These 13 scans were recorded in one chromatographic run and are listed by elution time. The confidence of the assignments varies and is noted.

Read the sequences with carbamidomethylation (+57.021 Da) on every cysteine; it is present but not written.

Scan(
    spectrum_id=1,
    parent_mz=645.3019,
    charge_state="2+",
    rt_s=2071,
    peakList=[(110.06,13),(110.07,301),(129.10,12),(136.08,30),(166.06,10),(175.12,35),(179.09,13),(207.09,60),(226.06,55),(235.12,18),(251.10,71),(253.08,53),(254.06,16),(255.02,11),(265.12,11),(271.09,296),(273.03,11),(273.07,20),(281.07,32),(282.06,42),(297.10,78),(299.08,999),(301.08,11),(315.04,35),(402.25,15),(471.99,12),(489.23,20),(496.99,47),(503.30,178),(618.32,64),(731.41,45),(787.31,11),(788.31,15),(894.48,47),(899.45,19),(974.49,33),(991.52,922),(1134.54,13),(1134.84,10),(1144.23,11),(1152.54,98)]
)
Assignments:
ion	m/z
y8	991.52
immonium H	110.07
y4	503.30
y5	618.32
y7	894.48
y6	731.41
y1	175.12
y8-NH3	974.49
immonium Y	136.08
PYLD internal	489.23
y3	402.25
y9-NH3	1134.54
Likeliest peptide: HCPYLDTINR as its M+1 isotope
Match confidence: 90%
Competing matches: none
Formula: C55H85N17O17S
Protein match: Ubiquitin carboxyl-terminal hydrolase 39 (USP39, Q53GS9)

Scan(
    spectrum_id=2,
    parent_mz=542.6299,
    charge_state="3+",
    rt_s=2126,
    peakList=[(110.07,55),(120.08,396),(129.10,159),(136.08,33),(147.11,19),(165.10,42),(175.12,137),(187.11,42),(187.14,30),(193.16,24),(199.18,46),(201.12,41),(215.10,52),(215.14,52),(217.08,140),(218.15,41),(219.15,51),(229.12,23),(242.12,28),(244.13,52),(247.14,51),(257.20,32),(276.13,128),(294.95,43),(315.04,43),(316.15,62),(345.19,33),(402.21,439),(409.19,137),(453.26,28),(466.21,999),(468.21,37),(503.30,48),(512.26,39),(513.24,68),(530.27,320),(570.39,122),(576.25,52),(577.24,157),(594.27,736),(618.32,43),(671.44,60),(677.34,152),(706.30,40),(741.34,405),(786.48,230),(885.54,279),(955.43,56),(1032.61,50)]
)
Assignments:
ion	m/z
y4	466.21
y5	594.27
y4-CH4SO	402.21
y6	741.34
immonium F	120.08
y5-CH4SO	530.27
b8	885.54
b7	786.48
b2 2+	129.10
y5-NH3	577.24
y6-CH4SO	677.34
TD internal	217.08
y1	175.12
y3	409.19
FQ internal	276.13
b5	570.39
VTD internal	316.15
b6	671.44
y8	955.43
TI internal	215.14
DV internal	215.10
y5-H2O	576.25
VF internal	247.14
VF-CO internal	219.15
b9	1032.61
DV-CO internal	187.11
VT internal	201.12
y3-CH4SO	345.19
b2	257.20
TI-CO internal	187.14
Likeliest peptide: KKTIVTDVFQGSM[+15.9949]R
Match confidence: 99%
Competing matches: none
Formula: C70H120N20O22S
Mass error: +4.4 ppm
Protein match: Ubiquitin carboxyl-terminal hydrolase 39 (USP39, Q53GS9)

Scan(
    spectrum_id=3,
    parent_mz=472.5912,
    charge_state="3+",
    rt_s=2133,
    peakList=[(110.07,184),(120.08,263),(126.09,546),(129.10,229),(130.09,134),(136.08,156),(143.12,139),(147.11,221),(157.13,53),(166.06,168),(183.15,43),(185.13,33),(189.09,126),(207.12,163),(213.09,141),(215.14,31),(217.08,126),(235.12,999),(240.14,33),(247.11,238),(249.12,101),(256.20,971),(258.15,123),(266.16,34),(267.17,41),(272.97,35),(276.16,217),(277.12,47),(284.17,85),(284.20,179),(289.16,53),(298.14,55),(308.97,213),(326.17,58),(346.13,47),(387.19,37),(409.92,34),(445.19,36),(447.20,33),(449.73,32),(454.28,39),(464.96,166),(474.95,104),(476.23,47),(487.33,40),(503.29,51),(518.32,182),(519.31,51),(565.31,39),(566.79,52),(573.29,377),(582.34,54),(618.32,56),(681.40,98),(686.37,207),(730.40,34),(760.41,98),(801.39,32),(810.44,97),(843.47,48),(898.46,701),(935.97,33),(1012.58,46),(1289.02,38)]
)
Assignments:
ion	m/z
PH internal	235.12
a2	256.20
y8	898.46
y5	573.29
y1-H2O	129.10
y1	147.11
y2	276.16
y6	686.37
immonium H	110.07
b4	518.32
b2	284.20
PH-CO internal	207.12
PD internal	213.09
a1	143.12
y1-NH3	130.09
y2-H2O	258.15
PDL internal	326.17
PAE internal	298.14
y10 2+	566.79
b7	843.47
y4	476.23
b2-NH3	267.17
y3-H2O	387.19
b6	730.40
PHPD internal	447.20
y8 2+	449.73
y7	801.39
Likeliest peptide: [+42.0106]-KLPHPDLPAEEK
Match confidence: 98%
Competing matches: none
Formula: C64H102N16O20
Mass error: +4.3 ppm
Protein match: Ubiquitin carboxyl-terminal hydrolase 39 (USP39, Q53GS9)

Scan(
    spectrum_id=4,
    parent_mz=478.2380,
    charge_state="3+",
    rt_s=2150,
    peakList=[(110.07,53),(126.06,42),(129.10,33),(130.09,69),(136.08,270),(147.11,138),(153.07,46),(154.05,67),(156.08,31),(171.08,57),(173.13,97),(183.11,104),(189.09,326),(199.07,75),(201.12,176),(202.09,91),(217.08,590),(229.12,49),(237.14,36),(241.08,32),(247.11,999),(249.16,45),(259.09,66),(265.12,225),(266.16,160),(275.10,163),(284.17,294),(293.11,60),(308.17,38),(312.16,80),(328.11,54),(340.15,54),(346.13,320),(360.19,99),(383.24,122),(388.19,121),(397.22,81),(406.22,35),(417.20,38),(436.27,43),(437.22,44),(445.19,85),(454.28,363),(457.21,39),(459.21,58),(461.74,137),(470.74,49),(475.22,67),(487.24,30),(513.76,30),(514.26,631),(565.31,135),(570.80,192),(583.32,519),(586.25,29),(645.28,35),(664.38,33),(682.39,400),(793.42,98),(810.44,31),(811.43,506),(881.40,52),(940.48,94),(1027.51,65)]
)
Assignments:
ion	m/z
y9 2+	514.26
SE internal	217.08
y5	583.32
y7	811.43
y6	682.39
y4	454.28
SE-CO internal	189.09
SEE internal	346.13
y2	284.17
immonium Y	136.08
a2	265.12
y10 2+	570.80
LS internal	201.12
b2-H2O	275.10
y2-H2O	266.16
y1	147.11
y8-H2O 2+	461.74
y3	383.24
b3-H2O	388.19
LS-H2O internal	183.11
y7-H2O	793.42
LS-CO internal	173.13
y8	940.48
SEEV internal	445.19
y7-H2O 2+	397.22
SE-H2O internal	199.07
y1-NH3	130.09
b4-H2O	475.22
EE internal	259.09
y9	1027.51
b2	293.11
LSEE internal	459.21
SEE-H2O internal	328.11
immonium H	110.07
EV internal	229.12
y8 2+	470.74
Q[+0.9840]AVH internal	437.22
y4-H2O	436.27
AVH internal	308.17
VH internal	237.14
y7 2+	406.22
y1-H2O	129.10
EE-H2O internal	241.08
Likeliest peptide: EYLSEEVQ[+0.9840]AVHK
Match confidence: 99%
Competing matches: none
Formula: C63H97N15O23
Mass error: +2.8 ppm
Protein match: Ubiquitin carboxyl-terminal hydrolase 39 (USP39, Q53GS9)

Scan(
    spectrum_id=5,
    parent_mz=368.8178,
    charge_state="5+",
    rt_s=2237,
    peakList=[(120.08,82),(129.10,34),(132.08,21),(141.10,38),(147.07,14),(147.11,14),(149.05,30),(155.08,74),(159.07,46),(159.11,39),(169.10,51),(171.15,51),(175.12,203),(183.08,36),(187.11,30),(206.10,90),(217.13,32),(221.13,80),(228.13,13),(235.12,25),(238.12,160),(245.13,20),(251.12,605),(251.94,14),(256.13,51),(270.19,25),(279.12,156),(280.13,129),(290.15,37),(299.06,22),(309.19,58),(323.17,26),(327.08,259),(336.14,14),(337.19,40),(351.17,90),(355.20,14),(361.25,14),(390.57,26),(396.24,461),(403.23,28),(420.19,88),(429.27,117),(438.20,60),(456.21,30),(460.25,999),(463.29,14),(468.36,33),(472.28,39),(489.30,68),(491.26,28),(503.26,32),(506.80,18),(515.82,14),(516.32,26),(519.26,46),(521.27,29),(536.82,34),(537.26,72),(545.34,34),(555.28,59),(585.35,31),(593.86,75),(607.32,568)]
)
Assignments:
ion	m/z
y9 3+	396.24
y1	175.12
PAS-H2O internal	238.12
b3-H2O	280.13
y10 3+	429.27
b4-H2O	351.17
immonium F	120.08
y9 2+	593.86
b6-H2O	537.26
b5-H2O	438.20
b6	555.28
PAS internal	256.13
b2-H2O	183.08
y8 2+	545.34
y8-NH3 2+	536.82
y9-NH3 2+	585.35
b5	456.21
PASV internal	355.20
y7-NH3 2+	463.29
Likeliest peptide: EAPASVVPFVRVKRER
Match confidence: 90%
Competing matches: none
Formula: C82H138N26O22
Mass error: +2.6 ppm
Protein match: Ubiquitin carboxyl-terminal hydrolase 39 (USP39, Q53GS9)

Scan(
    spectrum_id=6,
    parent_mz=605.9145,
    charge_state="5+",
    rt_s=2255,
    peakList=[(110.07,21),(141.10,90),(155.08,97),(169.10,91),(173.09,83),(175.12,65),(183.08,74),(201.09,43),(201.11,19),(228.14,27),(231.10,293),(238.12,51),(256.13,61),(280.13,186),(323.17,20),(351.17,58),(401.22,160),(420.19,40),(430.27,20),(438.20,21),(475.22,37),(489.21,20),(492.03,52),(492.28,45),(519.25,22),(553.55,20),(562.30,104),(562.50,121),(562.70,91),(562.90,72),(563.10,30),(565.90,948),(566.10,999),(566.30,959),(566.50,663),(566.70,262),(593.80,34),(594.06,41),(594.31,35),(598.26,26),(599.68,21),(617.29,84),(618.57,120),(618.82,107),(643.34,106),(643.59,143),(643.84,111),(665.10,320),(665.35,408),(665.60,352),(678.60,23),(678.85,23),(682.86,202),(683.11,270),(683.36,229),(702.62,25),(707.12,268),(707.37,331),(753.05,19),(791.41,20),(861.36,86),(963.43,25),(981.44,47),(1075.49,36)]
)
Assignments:
ion	m/z
y24 5+ isotope	566.10
y24 5+ 2nd isotope	566.30
y24 5+	565.90
y24 5+ 3rd isotope	566.50
b3-H2O	280.13
y3	401.22
y7	861.36
y5	617.29
a2	173.09
b2-H2O	183.08
y1	175.12
b4-H2O	351.17
b2	201.09
b5-H2O	438.20
y19 3+	791.41
y3 2+	201.11
Likeliest peptide: EAPASVVPFVRVKREREVDEDSEPER
Match confidence: 60%
Competing matches: none

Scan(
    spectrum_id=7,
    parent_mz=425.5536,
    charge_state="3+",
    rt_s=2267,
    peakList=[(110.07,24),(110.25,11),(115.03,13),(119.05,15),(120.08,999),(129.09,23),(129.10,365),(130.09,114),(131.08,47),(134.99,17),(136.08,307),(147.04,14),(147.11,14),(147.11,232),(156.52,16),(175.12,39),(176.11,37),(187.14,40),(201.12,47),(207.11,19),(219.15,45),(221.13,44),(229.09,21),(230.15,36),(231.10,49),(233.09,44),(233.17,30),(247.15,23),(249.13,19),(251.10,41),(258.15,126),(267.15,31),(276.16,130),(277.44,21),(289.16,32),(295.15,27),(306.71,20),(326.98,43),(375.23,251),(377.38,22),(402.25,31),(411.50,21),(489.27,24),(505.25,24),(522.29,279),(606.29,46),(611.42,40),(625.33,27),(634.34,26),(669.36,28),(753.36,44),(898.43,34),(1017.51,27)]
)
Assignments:
ion	m/z
immonium F	120.08
y1-H2O	129.10
y4	522.29
y3	375.23
y1	147.11
y2	276.16
y2-H2O	258.15
y1-NH3	130.09
b5	606.29
FV-CO internal	219.15
a2	221.13
b6	753.36
TK internal	230.15
y7	898.43
FF-CO internal	267.15
y5	669.36
FF internal	295.15
y8-NH3 2+	505.25
FV internal	247.15
b2	249.13
Likeliest peptide: FTKN[+0.9840]NFFVEK
Match confidence: 50%
Competing matches: FTKNN[+0.9840]FFVEK [50%]
Protein match: Ubiquitin carboxyl-terminal hydrolase 39 (USP39, Q53GS9)

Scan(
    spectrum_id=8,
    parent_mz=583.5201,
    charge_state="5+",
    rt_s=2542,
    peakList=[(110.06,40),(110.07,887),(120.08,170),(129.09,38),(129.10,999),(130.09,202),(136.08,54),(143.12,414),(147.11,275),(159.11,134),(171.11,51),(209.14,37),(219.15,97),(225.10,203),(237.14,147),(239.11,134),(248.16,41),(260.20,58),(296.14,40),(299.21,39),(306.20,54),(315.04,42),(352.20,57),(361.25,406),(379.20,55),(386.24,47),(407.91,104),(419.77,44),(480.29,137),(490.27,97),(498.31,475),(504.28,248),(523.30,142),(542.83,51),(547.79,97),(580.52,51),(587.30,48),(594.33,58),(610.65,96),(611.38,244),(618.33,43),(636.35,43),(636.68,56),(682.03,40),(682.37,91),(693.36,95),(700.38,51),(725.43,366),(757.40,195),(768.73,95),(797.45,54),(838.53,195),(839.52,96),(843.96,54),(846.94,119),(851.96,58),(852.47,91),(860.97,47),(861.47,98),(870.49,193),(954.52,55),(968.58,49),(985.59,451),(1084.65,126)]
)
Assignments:
ion	m/z
y1-H2O	129.10
immonium H	110.07
y4	498.31
y8	985.59
a2	143.12
y3	361.25
y6	725.43
y1	147.11
b9 2+	504.28
y5	611.38
SH internal	225.10
y1-NH3	130.09
b7	757.40
b8	870.49
immonium F	120.08
HV internal	237.14
b5	523.30
y4-H2O	480.29
HT internal	239.11
y9	1084.65
b15 2+	846.94
y10 3+	407.91
b10 2+	547.79
b16 3+	610.65
b8-H2O	852.47
y17 3+ isotope	682.37
y2	260.20
y14-H2O 2+	851.96
b6	594.33
LHT internal	352.20
b7 2+	379.20
y5 2+	306.20
immonium Y	136.08
b2	171.11
y9 2+	542.83
b4	386.24
y14 2+	860.97
y7 2+	419.77
y16 3+	636.35
y17 3+	682.03
SHA internal	296.14
b3	299.21
HV-CO internal	209.14
Likeliest peptide: GLKSHAYIHSVQFSHHVFLNLHTLK
Match confidence: 99%
Competing matches: none
Formula: C136H205N39O33
Mass error: +2.7 ppm
Protein match: Ubiquitin carboxyl-terminal hydrolase 39 (USP39, Q53GS9)

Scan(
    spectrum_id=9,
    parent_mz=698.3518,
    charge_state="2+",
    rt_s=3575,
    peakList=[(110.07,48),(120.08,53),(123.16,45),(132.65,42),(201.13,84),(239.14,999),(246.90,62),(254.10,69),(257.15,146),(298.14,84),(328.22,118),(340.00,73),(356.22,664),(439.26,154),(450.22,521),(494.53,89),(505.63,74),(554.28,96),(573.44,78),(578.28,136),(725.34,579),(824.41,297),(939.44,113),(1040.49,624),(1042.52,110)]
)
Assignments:
ion	m/z
b2-H2O	239.14
b3	356.22
y9	1040.49
y6	725.34
y4	450.22
y7	824.41
b4-H2O	439.26
b2	257.15
y5	578.28
a3	328.22
y8	939.44
b5-H2O	554.28
VT internal	201.13
immonium F	120.08
Likeliest peptide: [+42.0106]-TIVTDVFQGSMR
Match confidence: 99%
Competing matches: none
Formula: C60H98N16O20S
Mass error: +1.9 ppm
Protein match: Ubiquitin carboxyl-terminal hydrolase 39 (USP39, Q53GS9)

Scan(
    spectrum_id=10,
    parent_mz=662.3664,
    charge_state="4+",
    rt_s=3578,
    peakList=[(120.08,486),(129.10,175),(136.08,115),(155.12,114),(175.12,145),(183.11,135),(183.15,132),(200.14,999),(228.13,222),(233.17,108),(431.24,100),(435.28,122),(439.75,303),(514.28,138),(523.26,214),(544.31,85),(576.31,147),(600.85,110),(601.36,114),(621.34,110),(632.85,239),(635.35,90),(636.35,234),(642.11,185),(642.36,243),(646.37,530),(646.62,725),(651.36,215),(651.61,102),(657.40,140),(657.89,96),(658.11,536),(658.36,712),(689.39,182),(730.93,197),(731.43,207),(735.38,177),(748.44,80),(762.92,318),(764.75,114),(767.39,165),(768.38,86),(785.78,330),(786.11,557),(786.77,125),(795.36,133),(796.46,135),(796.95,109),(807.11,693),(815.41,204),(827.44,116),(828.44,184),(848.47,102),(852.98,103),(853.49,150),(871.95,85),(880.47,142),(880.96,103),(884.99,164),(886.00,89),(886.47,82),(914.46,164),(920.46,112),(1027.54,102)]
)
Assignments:
ion	m/z
a2	200.14
p-CH4SO 4+ isotope	646.62
p-NH3 4+ isotope	658.36
y20 3+	807.11
p-NH3 4+	658.11
p-CH4SO 4+	646.37
immonium F	120.08
y12 2+	762.92
b8 2+	439.75
y10 2+	632.85
b2	228.13
y12-CH4SO 2+ isotope	731.43
y12-CH4SO 2+	730.93
y13 2+	828.44
y11 2+	689.39
y14 2+	884.99
b15-H2O 2+ isotope	853.49
y9 2+	576.31
y1	175.12
y10-CH4SO 2+ isotope	601.36
y10-CH4SO 2+	600.85
b15-H2O 2+	852.98
b8-NH3 2+	431.24
y6	768.38
y9-CH4SO 2+	544.31
Likeliest peptide: NIKRPPGDIMFLLVQRFGELM[+15.9949]R
Match confidence: 90%
Competing matches: none
Formula: C119H196N34O30S2
Mass error: +2.5 ppm
Protein match: Ubiquitin carboxyl-terminal hydrolase 39 (USP39, Q53GS9)

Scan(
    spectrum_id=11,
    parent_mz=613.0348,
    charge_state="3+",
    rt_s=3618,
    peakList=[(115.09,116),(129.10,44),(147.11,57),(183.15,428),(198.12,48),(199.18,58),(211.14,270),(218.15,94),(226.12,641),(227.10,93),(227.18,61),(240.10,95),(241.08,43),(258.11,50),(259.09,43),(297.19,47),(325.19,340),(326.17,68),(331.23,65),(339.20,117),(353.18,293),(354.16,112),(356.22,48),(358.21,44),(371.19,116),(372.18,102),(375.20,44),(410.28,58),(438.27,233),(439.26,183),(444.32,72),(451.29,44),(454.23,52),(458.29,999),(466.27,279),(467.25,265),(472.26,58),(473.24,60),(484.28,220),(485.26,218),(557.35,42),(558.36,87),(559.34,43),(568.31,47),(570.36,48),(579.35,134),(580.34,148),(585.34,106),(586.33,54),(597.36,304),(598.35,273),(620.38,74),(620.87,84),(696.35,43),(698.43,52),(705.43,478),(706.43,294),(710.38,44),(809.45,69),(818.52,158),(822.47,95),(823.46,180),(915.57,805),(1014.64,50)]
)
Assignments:
ion	m/z
y8 2+	458.29
y8	915.57
y6	705.43
IP-CO internal	183.15
b5	597.36
b3-H2O	353.18
b4-H2O	466.27
IP internal	211.14
b4-NH3	467.25
b4	484.28
IPQ[+0.9840]V internal	439.26
b7	823.46
y7	818.52
b5-NH3	580.34
b5-H2O	579.35
b3	371.19
b3-NH3	354.16
PLFNI internal	585.34
b2-H2O	240.10
y2	218.15
PQ[+0.9840] internal	227.10
y5	558.36
y11 2+	620.87
y4	444.32
PQ[+0.9840]V internal	326.17
y3	331.23
LI internal	227.18
PLFN internal	472.26
LI-CO internal	199.18
y1	147.11
PLFNIL internal	698.43
y9	1014.64
b2	258.11
LFN internal	375.20
PLF internal	358.21
y1-H2O	129.10
b2-NH3	241.08
Likeliest peptide: EQLIIPQ[+0.9840]VPLFNILAK
Match confidence: 95%
Competing matches: EQLIIPQVPLFNILAK as its M+1 isotope [5%]
Formula: C88H145N19O23
Mass error: +3.5 ppm
Protein match: Ubiquitin carboxyl-terminal hydrolase 39 (USP39, Q53GS9)

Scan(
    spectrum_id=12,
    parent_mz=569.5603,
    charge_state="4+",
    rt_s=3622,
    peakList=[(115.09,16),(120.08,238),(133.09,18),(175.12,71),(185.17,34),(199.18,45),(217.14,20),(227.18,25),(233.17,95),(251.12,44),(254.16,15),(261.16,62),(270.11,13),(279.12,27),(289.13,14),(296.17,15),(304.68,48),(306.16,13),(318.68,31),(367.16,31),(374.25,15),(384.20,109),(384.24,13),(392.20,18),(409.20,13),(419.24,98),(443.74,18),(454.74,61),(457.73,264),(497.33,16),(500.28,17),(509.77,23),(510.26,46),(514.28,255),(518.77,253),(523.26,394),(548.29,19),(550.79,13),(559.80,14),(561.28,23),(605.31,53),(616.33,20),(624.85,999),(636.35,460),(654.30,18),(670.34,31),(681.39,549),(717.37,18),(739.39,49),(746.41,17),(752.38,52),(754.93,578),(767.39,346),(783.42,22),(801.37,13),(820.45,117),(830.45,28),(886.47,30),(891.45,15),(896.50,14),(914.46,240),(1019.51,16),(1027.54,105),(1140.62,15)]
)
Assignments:
ion	m/z
y10 2+	624.85
y12 2+	754.93
y11 2+	681.39
b6	636.35
b5	523.26
b7	767.39
b8 2+	457.73
b9 2+	514.28
y8 2+	518.77
b8	914.46
immonium F	120.08
y13 2+	820.45
b7 2+	384.20
b9	1027.54
y3	419.24
FL-CO internal	233.17
y1	175.12
FL internal	261.16
y7 2+	454.74
y5	605.31
y6	752.38
a7	739.39
y8-NH3 2+	510.26
LL-CO internal	199.18
MF-CO internal	251.12
b6 2+	318.68
PPGD internal	367.16
a8	886.47
MF internal	279.12
LL internal	227.18
y8-H2O 2+	509.77
y10-NH3 2+	616.33
y4	548.29
IMF internal	392.20
y12-NH3 2+	746.41
y8-NH3	1019.51
b10	1140.62
FLL internal	374.25
b2	254.16
y7-NH3	891.45
y9-NH3 2+	559.80
y2-NH3	289.13
y2	306.16
PGD internal	270.11
VQR internal	384.24
Likeliest peptide: RPPGDIMFLLVQRFGELMR
Match confidence: 99%
Competing matches: none
Formula: C103H167N29O25S2
Mass error: -0.4 ppm
Protein match: Ubiquitin carboxyl-terminal hydrolase 39 (USP39, Q53GS9)

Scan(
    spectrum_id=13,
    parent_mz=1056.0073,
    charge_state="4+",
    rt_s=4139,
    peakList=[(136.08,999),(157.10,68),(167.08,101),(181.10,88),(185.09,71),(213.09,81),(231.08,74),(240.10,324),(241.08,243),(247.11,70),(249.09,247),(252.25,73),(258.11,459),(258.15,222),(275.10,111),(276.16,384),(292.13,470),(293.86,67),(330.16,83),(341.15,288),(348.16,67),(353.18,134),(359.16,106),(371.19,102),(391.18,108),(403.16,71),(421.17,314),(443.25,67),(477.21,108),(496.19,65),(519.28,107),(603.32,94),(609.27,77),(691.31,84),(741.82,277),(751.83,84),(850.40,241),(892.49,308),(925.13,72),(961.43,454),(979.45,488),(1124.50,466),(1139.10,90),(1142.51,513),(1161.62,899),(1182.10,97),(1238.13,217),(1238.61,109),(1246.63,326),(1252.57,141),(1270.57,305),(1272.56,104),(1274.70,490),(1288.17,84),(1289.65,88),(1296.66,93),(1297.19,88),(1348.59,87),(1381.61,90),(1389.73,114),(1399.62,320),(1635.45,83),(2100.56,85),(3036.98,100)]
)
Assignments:
ion	m/z
immonium Y	136.08
y10	1161.62
b9	1142.51
y11	1274.70
b8	979.45
YQ internal	292.13
b9-H2O	1124.50
b2	258.11
b8-H2O	961.43
y2	276.16
b2-H2O	240.10
b11	1399.62
EYQ internal	421.17
y7	892.49
b10	1270.57
QET-H2O internal	341.15
b12-H2O 2+	741.82
TM[+15.9949] internal	249.09
b2-NH3	241.08
b7	850.40
y2-H2O	258.15
y21 2+	1238.13
b10-H2O	1252.57
b3-H2O	353.18
y12	1389.73
y3	391.18
y4	519.28
QET internal	359.16
b3	371.19
b5-H2O	603.32
b11-H2O	1381.61
b11-H2O 2+	691.31
TLD internal	330.16
TM[+15.9949]-H2O internal	231.08
EYQ-H2O internal	403.16
TM[+15.9949]V internal	348.16
LTLD internal	443.25
Likeliest peptide: EQLLHNDEYQETM[+15.9949]VESTFMYLTLDLPTAPLYKDEK
Match confidence: 85%
Competing matches: none
Formula: C188H286N42O64S2
Mass error: +3.4 ppm
Protein match: Ubiquitin carboxyl-terminal hydrolase 39 (USP39, Q53GS9)

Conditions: Taxonomy: Homo sapiens. Proteins were proteolysed with trypsin. Fragmentation type: HCD.